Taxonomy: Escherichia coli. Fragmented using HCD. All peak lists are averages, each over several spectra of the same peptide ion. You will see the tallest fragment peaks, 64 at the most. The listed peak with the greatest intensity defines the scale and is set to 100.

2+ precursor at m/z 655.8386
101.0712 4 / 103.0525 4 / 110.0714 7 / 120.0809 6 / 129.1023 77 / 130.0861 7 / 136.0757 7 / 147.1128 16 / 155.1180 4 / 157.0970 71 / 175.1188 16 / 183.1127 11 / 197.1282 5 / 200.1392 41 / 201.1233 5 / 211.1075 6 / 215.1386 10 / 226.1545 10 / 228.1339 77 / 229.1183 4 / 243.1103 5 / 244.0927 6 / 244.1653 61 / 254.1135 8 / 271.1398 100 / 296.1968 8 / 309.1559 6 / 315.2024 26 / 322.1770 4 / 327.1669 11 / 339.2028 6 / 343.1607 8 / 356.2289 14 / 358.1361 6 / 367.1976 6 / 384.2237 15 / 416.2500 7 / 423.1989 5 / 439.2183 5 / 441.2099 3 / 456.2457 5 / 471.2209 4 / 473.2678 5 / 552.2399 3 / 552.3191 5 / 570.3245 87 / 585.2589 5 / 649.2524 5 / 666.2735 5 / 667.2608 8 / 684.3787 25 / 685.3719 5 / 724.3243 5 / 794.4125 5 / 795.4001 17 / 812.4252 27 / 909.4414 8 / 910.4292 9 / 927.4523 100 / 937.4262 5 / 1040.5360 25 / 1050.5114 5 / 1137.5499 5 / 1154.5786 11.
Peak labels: 147.11 y1 +K, 244.17 y2 +P, 315.20 y3 +A, 416.25 y4 +T, 473.27 y5 +G, 570.32 y6 +P, 812.43 y8 +QN, 927.45 y9 +D, 1040.54 y10 +I, 1154.58 y11 +N, 157.10 b1 +[Carbamyl]-L, 271.14 b2 +N, 384.22 b3 +I, 130.09 y1-NH3, 226.15 y2-H2O, 456.25 y5-NH3, 552.32 y6-H2O, 794.41 y8-H2O, 795.40 y8-NH3, 909.44 y9-H2O, 910.43 y9-NH3, 1137.55 y11-NH3, 254.11 b2-NH3, 367.20 b3-NH3, 724.32 b6-NH3, 129.10 a1, 356.23 a3, 200.14 internal-NI-CO, 201.12 internal-ID-CO, 228.13 internal-NI, 229.12 internal-ID, 243.11 internal-QN, 244.09 internal-DQ, 327.17 internal-PGTA, 343.16 internal-NID, 358.14 internal-DQN, 471.22 internal-NIDQ, 101.07 imm. Q
First choice: [Carbamyl]-LNIDQNPGTAPK
Confidence: 99%
Molecular formula: C55H91N17O20
Theoretical neutral mass: 1309.6626 Da
Intensity explained: 83%
Cleavages seen: 10 of 11
Protein: Thioredoxin 1 (trxA, P0AA25)
Position in protein: 59-70